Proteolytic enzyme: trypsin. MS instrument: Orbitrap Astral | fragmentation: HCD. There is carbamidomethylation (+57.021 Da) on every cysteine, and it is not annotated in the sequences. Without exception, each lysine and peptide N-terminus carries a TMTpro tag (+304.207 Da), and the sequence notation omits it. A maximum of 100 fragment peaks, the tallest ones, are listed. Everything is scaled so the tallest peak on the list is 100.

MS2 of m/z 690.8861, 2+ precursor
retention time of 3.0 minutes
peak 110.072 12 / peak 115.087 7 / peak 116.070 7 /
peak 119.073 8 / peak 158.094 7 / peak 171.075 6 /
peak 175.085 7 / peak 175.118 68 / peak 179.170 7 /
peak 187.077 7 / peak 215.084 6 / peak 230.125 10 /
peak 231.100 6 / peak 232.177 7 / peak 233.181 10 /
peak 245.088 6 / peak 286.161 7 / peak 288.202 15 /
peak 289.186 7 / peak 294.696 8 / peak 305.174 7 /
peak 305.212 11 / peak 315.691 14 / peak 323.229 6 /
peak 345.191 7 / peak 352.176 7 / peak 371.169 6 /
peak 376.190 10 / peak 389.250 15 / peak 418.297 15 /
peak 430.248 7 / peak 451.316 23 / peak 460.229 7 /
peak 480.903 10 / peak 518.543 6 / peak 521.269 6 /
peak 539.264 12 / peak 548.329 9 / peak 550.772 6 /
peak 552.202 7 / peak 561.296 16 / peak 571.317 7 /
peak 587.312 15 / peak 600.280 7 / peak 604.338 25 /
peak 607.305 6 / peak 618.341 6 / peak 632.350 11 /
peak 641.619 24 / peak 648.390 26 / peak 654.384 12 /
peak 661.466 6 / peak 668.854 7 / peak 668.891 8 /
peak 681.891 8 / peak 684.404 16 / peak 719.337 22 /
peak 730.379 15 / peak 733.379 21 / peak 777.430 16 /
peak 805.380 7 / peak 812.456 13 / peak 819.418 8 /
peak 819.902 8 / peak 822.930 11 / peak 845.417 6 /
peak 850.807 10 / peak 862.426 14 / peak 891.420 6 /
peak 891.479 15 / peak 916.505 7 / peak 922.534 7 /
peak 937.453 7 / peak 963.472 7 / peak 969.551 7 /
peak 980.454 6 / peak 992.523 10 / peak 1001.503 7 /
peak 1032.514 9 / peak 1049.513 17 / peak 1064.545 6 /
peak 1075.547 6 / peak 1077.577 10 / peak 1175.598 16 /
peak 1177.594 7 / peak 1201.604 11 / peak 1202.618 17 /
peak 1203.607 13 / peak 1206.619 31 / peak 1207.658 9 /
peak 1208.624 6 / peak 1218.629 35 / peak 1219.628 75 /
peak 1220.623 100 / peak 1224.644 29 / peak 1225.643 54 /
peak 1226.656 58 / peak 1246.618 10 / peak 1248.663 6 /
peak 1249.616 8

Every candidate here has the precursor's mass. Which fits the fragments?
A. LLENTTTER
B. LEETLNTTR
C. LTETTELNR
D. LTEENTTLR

Answer D: LTEENTTLR. Totals of matched b and y ions: 4 for A, 5 for B, 6 for C and 12 for D.

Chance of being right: 0.99
Fragment annotation: y1-NH3 158.094, y1 175.118, y2 288.202, cleaved tag 305.212, y3 389.250, b1 418.297, y5-NH3 587.312, y5 604.338, b3 648.390, y6 733.379, b4 777.430, y7 862.426, b5 891.479, y8 963.472, b6 992.523, b7-H2O 1075.547